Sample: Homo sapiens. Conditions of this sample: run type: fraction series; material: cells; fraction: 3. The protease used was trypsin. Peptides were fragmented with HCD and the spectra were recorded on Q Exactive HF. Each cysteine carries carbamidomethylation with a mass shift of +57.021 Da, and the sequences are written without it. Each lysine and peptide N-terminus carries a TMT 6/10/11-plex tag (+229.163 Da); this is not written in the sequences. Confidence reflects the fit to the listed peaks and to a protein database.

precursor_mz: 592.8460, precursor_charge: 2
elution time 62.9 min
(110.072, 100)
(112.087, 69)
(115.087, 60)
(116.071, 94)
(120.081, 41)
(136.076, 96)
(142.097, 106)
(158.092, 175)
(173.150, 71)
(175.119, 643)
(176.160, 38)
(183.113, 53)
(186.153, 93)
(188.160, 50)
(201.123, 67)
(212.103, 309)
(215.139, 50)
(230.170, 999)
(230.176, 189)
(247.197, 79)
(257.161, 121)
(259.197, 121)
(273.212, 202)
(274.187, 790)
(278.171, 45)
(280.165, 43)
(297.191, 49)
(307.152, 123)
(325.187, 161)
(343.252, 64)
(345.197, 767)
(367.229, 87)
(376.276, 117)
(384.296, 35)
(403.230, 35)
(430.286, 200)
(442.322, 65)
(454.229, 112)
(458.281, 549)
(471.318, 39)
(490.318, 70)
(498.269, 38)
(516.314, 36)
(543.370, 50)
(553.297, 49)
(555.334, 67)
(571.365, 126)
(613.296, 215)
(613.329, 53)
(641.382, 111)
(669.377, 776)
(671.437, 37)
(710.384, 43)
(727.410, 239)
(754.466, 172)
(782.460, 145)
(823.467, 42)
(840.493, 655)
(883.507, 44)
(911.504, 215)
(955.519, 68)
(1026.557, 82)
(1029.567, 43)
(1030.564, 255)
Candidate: DLPNIEVR [99%]
Molecular formula: C49[13C]4H90N13[15N]O16 | Monoisotopic mass: 1183.6764 Da | Intensity explained: 71% | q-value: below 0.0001 | Source protein: DNA (cytosine-5)-methyltransferase 1 (DNMT1, P26358) | Position in protein: 1438-1445 | Precursor neutral mass: 1183.677 Da | Residues whose order the peaks leave open: none
Ion assignments: 230.170 whole tag, 274.187 y2, 669.377 b4, 345.197 b1, 840.493 y7, 175.119 y1, 458.281 b2, 212.103 int(PN), 727.410 y6, 911.504 b6, 430.286 a2, 158.092 y1-NH3, 754.466 a5, 325.187 int(LPN), 782.460 b5, 257.161 y2-NH3, 454.229 int(PNIE), 641.382 a4, 112.087 imm R-NH3, 555.334 b3, 613.329 y5-NH3, 553.297 int(PNIEV), 883.507 a6, 710.384 y6-NH3, 823.467 y7-NH3, 516.314 y4, 403.230 y3